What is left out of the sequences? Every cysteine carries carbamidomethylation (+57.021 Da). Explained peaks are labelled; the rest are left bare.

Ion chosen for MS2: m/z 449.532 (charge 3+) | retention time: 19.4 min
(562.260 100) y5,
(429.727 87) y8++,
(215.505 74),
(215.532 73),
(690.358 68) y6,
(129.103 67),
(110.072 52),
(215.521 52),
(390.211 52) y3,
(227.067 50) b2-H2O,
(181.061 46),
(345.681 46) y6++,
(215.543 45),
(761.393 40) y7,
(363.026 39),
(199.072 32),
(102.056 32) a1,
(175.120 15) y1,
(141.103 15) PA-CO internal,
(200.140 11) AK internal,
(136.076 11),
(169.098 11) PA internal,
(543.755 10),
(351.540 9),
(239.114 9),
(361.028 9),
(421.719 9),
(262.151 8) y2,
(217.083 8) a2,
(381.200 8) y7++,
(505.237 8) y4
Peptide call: EDEDPAKGDQSR 99%
Chemical formula: C52H83N17O25
Explained intensity: 51%
Bond coverage: 8 of 11
Precursor neutral mass: 1345.574 Da
Stretches of unproven order: E1-D4

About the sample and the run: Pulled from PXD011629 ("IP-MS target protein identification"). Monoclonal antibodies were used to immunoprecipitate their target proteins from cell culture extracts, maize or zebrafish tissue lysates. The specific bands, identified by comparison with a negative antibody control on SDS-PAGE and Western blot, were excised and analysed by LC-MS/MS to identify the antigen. The sample: material: SDS-PAGE gel band of immunoprecipitate; treatment: immunoprecipitation with monoclonal antibody; extract: antibody pull-down, in-gel digest. Peptides were generated by digestion with trypsin. Method used for fragmentation: HCD.